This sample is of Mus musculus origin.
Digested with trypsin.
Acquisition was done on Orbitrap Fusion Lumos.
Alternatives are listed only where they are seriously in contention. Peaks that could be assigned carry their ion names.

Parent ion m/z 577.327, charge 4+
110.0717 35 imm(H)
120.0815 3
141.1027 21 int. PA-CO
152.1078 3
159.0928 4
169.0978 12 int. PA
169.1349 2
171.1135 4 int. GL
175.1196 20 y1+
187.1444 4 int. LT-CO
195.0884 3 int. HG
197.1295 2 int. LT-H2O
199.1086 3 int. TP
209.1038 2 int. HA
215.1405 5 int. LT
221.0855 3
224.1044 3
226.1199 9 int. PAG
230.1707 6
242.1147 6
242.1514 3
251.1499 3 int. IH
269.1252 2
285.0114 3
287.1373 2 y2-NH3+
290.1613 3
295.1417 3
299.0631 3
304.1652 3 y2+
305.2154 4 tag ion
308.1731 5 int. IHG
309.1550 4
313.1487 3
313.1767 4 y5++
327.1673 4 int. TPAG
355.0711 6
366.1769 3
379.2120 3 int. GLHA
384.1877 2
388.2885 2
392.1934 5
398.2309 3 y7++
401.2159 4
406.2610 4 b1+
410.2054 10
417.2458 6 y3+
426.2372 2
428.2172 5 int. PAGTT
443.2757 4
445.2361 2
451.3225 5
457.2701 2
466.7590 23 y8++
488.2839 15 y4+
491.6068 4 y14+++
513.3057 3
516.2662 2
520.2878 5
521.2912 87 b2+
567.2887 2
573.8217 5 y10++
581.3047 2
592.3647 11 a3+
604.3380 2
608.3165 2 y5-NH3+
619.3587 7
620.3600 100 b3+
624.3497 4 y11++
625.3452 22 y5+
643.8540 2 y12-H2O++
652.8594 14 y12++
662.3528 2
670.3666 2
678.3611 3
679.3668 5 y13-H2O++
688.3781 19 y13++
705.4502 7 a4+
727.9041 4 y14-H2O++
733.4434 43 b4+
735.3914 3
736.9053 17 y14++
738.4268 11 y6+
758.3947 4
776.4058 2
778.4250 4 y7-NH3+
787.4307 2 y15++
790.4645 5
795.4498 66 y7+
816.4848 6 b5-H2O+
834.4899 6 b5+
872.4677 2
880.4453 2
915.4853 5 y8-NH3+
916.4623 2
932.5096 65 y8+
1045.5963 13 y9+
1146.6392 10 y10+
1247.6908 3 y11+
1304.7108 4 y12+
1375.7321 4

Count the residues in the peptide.
It contains 19 residues.

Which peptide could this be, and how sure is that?
[+304.2071]-TDVLTPAGTTIHGLHALER
P(correct): 0.99

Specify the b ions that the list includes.
b1, b2, b3, b4 and b5.

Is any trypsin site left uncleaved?
None.

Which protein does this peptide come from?
Pyrroline-5-carboxylate reductase 3 (Pycr3, Q9DCC4), residues 232 to 250.